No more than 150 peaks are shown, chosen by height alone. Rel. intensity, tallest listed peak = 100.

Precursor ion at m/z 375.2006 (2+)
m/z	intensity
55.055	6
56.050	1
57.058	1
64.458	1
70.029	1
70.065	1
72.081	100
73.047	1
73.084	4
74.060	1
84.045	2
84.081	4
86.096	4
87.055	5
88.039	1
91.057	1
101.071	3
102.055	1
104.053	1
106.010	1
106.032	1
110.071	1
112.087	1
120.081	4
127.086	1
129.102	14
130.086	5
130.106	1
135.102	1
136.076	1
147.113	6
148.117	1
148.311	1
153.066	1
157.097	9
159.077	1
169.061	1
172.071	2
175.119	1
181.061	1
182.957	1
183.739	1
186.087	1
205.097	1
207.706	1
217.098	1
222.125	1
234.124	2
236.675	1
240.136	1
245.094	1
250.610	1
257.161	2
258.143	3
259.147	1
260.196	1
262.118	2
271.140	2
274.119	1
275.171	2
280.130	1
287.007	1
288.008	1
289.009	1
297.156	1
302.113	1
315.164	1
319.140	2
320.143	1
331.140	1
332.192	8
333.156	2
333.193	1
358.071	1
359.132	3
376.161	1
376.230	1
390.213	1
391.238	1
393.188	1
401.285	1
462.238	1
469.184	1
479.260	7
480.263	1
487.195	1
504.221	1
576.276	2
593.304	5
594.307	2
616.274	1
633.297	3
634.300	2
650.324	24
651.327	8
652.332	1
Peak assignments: 147.113 (y1 +K), 275.171 (y2 +Q), 332.192 (y3 +G), 479.260 (y4 +F), 240.136 (y4 2+), 593.304 (y5 +N), 297.156 (y5 2+), 650.324 (y6 +G), 157.097 (b2 +VG), 271.140 (b3 +N), 130.086 (y1-NH3), 257.161 (y2-H2O), 258.143 (y2-NH3), 315.164 (y3-NH3), 462.238 (y4-NH3), 576.276 (y5-NH3), 633.297 (y6-NH3), 129.102 (a2), 172.071 (GN internal), 186.087 (GQ internal), 205.097 (FG internal), 234.124 (NF-CO internal), 262.118 (NF internal), 319.140 (GNF internal), 333.156 (FGQ internal), 376.161 (GNFG internal), 72.081 (V immonium), 84.045 (Q-NH3 immonium), 84.081 (K-NH3 immonium), 87.055 (N immonium), 101.071 (Q immonium), 120.081 (F immonium), 73.084 (V immonium isotope), 130.106 (a2 isotope), 148.117 (y1 isotope), 259.147 (y2-NH3 isotope), 320.143 (GNF internal isotope), 333.193 (y3 isotope), 480.263 (y4 isotope), 594.307 (y5 isotope), 634.300 (y6-NH3 isotope), 651.327 (y6 isotope), 652.332 (y6 2nd isotope)
ID: VGNFGQK
Chance of being right: 99%
Not ruled out: none in contention
Calculated mass: 748.3868 Da
Explained intensity: 87%
Cleavages seen: 6 of 6
Observed mass: 748.387 Da
Residues the ladder does not order: none

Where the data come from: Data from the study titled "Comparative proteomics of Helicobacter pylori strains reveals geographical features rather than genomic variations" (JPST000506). Conditions of this sample: organism: Helicobacter pylori. The protein sample was treated with trypsin for digestion.